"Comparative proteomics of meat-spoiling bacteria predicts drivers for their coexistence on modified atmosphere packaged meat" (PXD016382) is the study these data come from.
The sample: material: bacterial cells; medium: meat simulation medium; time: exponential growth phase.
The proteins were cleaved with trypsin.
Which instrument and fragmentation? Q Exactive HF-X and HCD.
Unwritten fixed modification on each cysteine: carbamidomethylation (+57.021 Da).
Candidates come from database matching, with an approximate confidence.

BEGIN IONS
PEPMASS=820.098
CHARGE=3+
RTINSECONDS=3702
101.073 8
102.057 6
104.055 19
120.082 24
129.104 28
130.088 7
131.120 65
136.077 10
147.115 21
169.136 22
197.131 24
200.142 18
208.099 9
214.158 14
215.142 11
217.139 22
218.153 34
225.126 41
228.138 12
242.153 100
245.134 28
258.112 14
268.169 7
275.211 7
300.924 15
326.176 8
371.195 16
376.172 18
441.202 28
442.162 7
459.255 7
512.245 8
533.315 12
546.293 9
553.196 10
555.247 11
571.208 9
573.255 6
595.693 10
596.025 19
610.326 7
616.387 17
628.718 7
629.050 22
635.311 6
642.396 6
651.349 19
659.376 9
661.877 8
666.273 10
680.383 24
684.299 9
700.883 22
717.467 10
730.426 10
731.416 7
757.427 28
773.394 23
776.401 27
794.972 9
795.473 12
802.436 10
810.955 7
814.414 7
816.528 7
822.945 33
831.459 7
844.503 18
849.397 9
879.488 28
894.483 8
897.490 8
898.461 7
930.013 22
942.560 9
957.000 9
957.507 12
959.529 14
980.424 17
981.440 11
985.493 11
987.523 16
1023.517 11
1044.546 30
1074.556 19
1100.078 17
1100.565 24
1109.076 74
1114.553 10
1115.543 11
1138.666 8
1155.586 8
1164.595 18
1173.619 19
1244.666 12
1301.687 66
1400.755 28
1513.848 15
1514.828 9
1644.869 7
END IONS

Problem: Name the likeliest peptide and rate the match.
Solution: IQENDTLMLVGAVDDLDRLEAK (0.99)

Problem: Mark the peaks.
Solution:
m/z 101.073: immonium Q
m/z 102.057: immonium E
m/z 104.055: immonium M
m/z 129.104: y1-H2O
m/z 130.088: y1-NH3
m/z 147.115: y1
m/z 197.131: TL-H2O internal
m/z 200.142: y2-H2O
m/z 214.158: a2
m/z 215.142: TL internal
m/z 217.139: LM-CO internal
m/z 218.153: y2
m/z 225.126: b2-NH3
m/z 228.138: VGA internal
m/z 242.153: b2
m/z 245.134: LM internal
m/z 258.112: QE internal
m/z 371.195: b3
m/z 616.387: y5
m/z 651.349: y12^2
m/z 684.299: b6-NH3
m/z 700.883: y13^2
m/z 731.416: y6
m/z 757.427: y14^2
m/z 814.414: b7
m/z 822.945: y15^2
m/z 844.503: y7
m/z 879.488: y16^2
m/z 930.013: y17^2
m/z 959.529: y8
m/z 987.523: y18^2
m/z 1044.546: y19^2
m/z 1074.556: y9
m/z 1100.078: y20-H2O^2
m/z 1100.565: y20-NH3^2
m/z 1109.076: y20^2
m/z 1164.595: y21-NH3^2
m/z 1173.619: y10
m/z 1244.666: y11
m/z 1301.687: y12
m/z 1400.755: y13
m/z 1513.848: y14
m/z 1644.869: y15

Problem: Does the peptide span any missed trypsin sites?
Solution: Yes, 1; the enzyme did not cut after R18.